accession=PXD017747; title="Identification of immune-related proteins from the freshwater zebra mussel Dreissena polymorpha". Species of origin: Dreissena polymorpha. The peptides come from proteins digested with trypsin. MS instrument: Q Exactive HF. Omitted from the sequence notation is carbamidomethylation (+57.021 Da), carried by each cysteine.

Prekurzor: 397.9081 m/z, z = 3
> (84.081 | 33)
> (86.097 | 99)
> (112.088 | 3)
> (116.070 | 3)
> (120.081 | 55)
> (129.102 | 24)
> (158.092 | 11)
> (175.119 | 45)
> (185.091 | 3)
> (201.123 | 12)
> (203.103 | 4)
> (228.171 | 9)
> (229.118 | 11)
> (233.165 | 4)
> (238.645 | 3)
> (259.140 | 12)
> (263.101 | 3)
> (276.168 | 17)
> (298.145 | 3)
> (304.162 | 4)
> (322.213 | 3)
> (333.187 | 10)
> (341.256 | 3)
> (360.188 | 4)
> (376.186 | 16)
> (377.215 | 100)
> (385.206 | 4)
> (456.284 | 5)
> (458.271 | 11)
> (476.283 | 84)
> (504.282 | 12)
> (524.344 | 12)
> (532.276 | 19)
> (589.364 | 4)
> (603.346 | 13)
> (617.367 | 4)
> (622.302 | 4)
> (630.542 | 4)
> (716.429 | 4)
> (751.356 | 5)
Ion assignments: immonium K-NH3 84.081; immonium L/I 86.097; immonium R-NH3 112.088; immonium F 120.081; y1-NH3 158.092; y1 175.119; internal TT-H2O 185.091; internal VT 201.123; internal TT 203.103; b2 228.171; internal LD 229.118; y4^2 238.645; y2-NH3 259.140; internal DF 263.101; y2 276.168; b3 341.256; y3-NH3 360.188; internal LDF 376.186; y3 377.215; b4 456.284; y4-H2O 458.271; y4 476.283; internal KLDF 504.282; y5 589.364; b5 603.346; b6 716.429
ID: VKLDFLVTTR (98%)
Monoisotopic mass: 1190.7023 Da | Error: +0.1 ppm | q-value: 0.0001 | Source protein: Uncharacterized protein (DPMN_121837, A0A9D4GQT9) | Position in protein: 668-677 | Residues whose order the peaks leave open: V1-K2